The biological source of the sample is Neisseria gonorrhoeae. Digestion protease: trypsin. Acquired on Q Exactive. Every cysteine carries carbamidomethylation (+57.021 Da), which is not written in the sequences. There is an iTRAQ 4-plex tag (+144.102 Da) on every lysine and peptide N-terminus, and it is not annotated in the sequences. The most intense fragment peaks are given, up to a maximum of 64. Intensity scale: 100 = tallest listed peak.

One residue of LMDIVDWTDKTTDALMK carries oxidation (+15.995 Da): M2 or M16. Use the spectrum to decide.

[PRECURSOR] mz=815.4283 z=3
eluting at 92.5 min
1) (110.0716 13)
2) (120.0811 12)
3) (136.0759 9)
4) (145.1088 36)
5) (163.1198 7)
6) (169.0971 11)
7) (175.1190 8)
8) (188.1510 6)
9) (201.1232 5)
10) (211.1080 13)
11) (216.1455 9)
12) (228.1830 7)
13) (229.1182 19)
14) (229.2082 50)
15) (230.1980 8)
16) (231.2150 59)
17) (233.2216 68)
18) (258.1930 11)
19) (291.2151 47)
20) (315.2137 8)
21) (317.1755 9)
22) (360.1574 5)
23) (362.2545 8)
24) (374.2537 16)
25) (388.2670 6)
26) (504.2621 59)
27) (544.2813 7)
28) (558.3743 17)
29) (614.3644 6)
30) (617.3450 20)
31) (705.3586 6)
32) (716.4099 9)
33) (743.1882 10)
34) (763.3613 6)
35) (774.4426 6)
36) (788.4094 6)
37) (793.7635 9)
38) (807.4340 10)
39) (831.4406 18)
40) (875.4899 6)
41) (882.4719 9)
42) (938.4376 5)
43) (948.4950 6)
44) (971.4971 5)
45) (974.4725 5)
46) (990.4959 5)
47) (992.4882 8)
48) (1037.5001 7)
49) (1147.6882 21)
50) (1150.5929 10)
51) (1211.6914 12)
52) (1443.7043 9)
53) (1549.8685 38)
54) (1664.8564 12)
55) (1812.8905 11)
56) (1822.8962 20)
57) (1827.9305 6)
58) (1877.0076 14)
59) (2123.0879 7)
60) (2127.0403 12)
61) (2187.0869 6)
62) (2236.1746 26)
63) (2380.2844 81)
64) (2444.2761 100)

M16 is the modified position, so the peptide reads LMDIVDWTDKTTDALM[Oxidation]K. Ion(s) b3 at 504.2621, b4 at 617.3450 and b13 at 1822.8962: match for M16, no match for M2.

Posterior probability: 0.99
Assignments: y1 = 291.2151; y8 = 1211.6914; y11++ = 807.4340; y13 = 1827.9305; y16 = 2187.0869; b1 = 258.1930; b3 = 504.2621; b4 = 617.3450; b5 = 716.4099; b6 = 831.4406; b13 = 1822.8962; y2-CH4SO = 374.2537; y4-CH4SO = 558.3743; y6-CH4SO = 774.4426; y7-CH4SO = 875.4899; y8-CH4SO = 1147.6882; y16-CH4SO = 2123.0879; a1 = 230.1980; p = 2444.2761; MDI internal = 360.1574; cleaved tag = 145.1088